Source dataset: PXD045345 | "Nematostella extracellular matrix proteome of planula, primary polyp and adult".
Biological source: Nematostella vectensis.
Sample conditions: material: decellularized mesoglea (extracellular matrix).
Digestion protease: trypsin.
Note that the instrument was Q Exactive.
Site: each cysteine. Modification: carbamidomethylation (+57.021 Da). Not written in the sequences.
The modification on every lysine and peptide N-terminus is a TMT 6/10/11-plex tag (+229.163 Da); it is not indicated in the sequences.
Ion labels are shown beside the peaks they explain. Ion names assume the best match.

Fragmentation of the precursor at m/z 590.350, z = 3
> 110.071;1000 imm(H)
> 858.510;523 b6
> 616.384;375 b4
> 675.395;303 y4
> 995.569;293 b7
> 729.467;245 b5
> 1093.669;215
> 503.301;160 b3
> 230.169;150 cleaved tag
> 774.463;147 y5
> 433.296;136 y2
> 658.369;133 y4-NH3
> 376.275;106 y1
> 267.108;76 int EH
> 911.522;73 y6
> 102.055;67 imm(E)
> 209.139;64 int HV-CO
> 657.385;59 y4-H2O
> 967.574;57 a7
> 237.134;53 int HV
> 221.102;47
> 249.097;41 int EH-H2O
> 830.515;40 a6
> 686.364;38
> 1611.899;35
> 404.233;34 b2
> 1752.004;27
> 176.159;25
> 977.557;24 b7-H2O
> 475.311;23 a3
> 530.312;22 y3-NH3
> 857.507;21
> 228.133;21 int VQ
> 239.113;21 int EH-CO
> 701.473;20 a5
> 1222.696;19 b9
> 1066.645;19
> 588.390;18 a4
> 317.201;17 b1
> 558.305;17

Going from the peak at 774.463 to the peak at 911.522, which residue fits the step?
With a residue mass of 137.059, histidine (H) matches the gap of 137.059.

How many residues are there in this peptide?
Its length is 12 residues.

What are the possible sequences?
SSVLIEHVQNGK 99%

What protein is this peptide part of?
Uncharacterized protein (NEMVEDRAFT_v1g217462, A7STY6), residues 681 to 692.

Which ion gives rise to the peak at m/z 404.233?
That peak, m/z 404.233, is b2: the first 2 residues (SS), charge 1+.

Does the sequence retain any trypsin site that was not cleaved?
Missed sites: 0.